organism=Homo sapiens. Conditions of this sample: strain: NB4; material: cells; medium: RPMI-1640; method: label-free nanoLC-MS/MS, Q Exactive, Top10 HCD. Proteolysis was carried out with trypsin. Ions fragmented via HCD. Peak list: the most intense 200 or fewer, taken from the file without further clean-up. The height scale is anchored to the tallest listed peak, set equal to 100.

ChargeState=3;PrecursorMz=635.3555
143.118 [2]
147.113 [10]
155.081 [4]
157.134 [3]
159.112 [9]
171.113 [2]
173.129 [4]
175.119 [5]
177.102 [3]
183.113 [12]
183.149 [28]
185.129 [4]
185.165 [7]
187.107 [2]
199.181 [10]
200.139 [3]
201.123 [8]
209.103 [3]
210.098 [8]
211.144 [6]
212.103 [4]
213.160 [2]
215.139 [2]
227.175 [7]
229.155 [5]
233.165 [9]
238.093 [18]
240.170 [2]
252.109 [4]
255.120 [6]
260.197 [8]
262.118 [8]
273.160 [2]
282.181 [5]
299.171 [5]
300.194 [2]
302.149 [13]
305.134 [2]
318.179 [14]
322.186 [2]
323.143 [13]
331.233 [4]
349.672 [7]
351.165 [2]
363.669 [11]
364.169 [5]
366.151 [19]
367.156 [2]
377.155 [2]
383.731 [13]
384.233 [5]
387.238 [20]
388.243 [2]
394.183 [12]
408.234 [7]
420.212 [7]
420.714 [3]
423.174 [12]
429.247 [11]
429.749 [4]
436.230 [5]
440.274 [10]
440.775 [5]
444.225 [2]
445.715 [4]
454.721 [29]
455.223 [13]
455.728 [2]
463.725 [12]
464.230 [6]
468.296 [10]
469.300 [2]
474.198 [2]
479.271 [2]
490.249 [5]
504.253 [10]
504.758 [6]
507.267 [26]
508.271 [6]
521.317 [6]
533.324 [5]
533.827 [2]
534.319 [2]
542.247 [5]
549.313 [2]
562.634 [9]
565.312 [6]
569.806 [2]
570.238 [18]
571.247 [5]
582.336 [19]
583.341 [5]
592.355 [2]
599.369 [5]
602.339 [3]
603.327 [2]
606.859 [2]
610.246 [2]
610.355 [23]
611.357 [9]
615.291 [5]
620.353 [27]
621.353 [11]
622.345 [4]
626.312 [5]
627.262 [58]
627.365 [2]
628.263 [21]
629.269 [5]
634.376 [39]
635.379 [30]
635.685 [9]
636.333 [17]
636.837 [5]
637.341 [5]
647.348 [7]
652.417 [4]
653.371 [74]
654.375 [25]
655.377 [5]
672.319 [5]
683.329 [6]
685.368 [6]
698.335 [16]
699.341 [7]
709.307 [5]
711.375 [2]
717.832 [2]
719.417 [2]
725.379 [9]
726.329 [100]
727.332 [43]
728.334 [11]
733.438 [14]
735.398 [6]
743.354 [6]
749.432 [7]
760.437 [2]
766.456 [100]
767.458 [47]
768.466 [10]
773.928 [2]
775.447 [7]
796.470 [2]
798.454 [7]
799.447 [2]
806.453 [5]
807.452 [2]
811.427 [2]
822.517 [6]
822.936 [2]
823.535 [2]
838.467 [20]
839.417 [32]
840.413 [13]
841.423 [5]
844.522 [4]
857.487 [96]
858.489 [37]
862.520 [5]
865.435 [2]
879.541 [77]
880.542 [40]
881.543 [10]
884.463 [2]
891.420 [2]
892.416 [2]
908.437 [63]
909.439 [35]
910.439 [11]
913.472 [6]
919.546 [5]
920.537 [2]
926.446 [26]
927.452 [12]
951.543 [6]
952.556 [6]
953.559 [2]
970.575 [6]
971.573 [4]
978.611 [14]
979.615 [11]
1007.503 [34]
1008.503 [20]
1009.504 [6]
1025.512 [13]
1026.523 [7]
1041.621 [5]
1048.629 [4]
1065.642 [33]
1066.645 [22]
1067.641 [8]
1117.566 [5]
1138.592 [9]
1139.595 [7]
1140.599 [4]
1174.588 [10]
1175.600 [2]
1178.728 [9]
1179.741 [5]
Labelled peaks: 147.11 -> y1 | 157.13 -> int. LA-CO | 159.11 -> int. SV-CO | 173.13 -> int. LS-CO | 183.11 -> int. LS-H2O | 185.13 -> int. LA | 185.17 -> int. VL-CO | 187.11 -> int. SV | 199.18 -> int. IL-CO | 201.12 -> int. LS | 209.10 -> int. HA | 210.10 -> a2 | 213.16 -> int. VL | 227.18 -> int. IL | 238.09 -> b2 | 252.11 -> int. NH | 260.20 -> y2 | 262.12 -> int. GFG | 282.18 -> int. VLS-H2O | 299.17 -> int. LAN | 300.19 -> int. VLS | 305.13 -> b6-H2O²⁺ | 322.19 -> int. HAI | 323.14 -> int. HQG | 331.23 -> y3 | 363.67 -> b7²⁺ | 364.17 -> b7²⁺ isotope | 366.15 -> b3 | 367.16 -> b3 isotope | 383.73 -> y7²⁺ | 384.23 -> y7²⁺ isotope | 394.18 -> int. ANHA | 420.21 -> b8²⁺ | 420.71 -> b8²⁺ isotope | 423.17 -> b4 | 436.23 -> int. LANH | 440.27 -> y8²⁺ | 440.78 -> y8²⁺ isotope | 454.72 -> b9-H2O²⁺ | 455.22 -> b9-H2O²⁺ isotope | 455.73 -> b9-H2O²⁺ 2nd isotope | 463.73 -> b9²⁺ | 464.23 -> b9²⁺ isotope | 468.30 -> y4 | 469.30 -> y4 isotope | 504.25 -> b10-H2O²⁺ | 504.76 -> b10-H2O²⁺ isotope | 533.32 -> y10²⁺ | 533.83 -> y10²⁺ isotope | 542.25 -> a5 | 565.31 -> y5-NH3 | 569.81 -> b11²⁺ | 570.24 -> b5 | 571.25 -> b5 isotope | 582.34 -> y5 | 583.34 -> y5 isotope | 627.26 -> b6 | 628.26 -> b6 isotope | 629.27 -> b6 2nd isotope | 653.37 -> y6 | 654.38 -> y6 isotope | 655.38 -> y6 2nd isotope | 698.34 -> a7 | 699.34 -> a7 isotope | 709.31 -> b7-NH3 | 726.33 -> b7 | 727.33 -> b7 isotope | 728.33 -> b7 2nd isotope | 749.43 -> y7-NH3 | 766.46 -> y7 | 767.46 -> y7 isotope | 768.47 -> y7 2nd isotope | 822.94 -> b16²⁺ | 839.42 -> b8 | 862.52 -> y8-NH3 | 879.54 -> y8 | 880.54 -> y8 isotope | 881.54 -> y8 2nd isotope | 908.44 -> b9-H2O | 909.44 -> b9-H2O isotope | 910.44 -> b9-H2O 2nd isotope | 926.45 -> b9 | 927.45 -> b9 isotope | 978.61 -> y9 | 979.62 -> y9 isotope | 1007.50 -> b10-H2O | 1008.50 -> b10-H2O isotope | 1009.50 -> b10-H2O 2nd isotope | 1025.51 -> b10 | 1026.52 -> b10 isotope | 1065.64 -> y10 | 1066.65 -> y10 isotope | 1067.64 -> y10 2nd isotope | 1138.59 -> b11 | 1139.60 -> b11 isotope | 1140.60 -> b11 2nd isotope | 1178.73 -> y11 | 1179.74 -> y11 isotope
Putative IDs:
#1 (carb)-GHQGFGVLSVILANHAIK (confidence 99%)
Modified residues: carbamylation on the N-terminus; Elemental formula: C86H138N26O23; Taxon: Homo sapiens